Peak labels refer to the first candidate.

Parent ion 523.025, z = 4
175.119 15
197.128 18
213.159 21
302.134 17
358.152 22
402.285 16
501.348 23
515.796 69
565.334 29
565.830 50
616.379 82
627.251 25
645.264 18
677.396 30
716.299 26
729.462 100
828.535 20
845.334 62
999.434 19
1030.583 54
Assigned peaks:
* 175.119 = y1 +R
* 1030.583 = y10
* 515.796 = y10^2
* 565.334 = y11^2 +V
* 716.299 = b6
Best match: SMERDPPFVLDASLGVISR (prob. 60%)
Neutral mass: 2088.071 Da

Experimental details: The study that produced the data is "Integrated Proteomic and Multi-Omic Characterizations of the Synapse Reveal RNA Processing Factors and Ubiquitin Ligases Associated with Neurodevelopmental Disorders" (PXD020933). Species in the dataset: Homo sapiens and Mus musculus. Enzymatic digestion was performed using trypsin. The mass spectrometer used was Q Exactive, with HCD as the fragmentation method.